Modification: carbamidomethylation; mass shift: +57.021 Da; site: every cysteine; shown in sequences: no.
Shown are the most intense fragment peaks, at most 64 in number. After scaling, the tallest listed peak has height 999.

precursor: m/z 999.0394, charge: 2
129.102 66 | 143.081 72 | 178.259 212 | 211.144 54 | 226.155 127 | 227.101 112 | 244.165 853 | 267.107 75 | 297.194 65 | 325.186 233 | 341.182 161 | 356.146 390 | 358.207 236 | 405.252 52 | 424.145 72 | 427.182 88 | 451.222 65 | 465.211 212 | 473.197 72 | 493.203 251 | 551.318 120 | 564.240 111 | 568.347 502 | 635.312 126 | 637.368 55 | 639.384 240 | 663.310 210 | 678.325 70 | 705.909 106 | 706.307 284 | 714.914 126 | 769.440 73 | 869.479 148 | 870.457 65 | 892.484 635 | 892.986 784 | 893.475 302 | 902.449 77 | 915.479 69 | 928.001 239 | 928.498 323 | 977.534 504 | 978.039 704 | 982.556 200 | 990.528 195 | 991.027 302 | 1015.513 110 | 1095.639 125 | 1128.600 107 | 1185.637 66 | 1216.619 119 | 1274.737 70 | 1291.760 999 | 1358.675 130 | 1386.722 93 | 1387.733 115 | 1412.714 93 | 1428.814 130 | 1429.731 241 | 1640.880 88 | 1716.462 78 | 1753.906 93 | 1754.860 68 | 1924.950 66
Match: [+43.0058]-VAPEEHPVLLTEAPLNPK, fair, 80%
Observed mass: 1996.064 Da
Marked peaks: 129.102 [y1-H2O], 143.081 [b1], 211.144 [internal PL], 226.155 [y2-H2O], 227.101 [internal PE], 244.165 [y2], 267.107 [internal EH], 325.186 [internal PLN], 341.182 [y3-NH3], 356.146 [internal PEE], 358.207 [y3], 427.182 [internal APEE], 493.203 [internal PEEH], 551.318 [y5-NH3], 568.347 [y5], 639.384 [y6], 678.325 [a6], 705.909 [y13-H2O++], 706.307 [b6], 714.914 [y13++], 869.479 [y8], 892.484 [y16++], 892.986 [y16++ iso1], 902.449 [b8], 928.001 [y17++], 928.498 [y17++ iso1], 982.556 [y9], 990.528 [precursor-NH3++], 991.027 [precursor-NH3++ iso1], 1015.513 [b9], 1095.639 [y10], 1128.600 [b10], 1274.737 [y12-NH3], 1291.760 [y12], 1358.675 [b12], 1428.814 [y13], 1429.731 [b13], 1753.906 [b16]

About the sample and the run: Sample from Mus musculus. Recorded for this sample: material: brain; time: adult; extract: 80S ribosome (monosome) proteins. The proteins had been digested by trypsin. Which instrument and fragmentation? Orbitrap Fusion Lumos and HCD.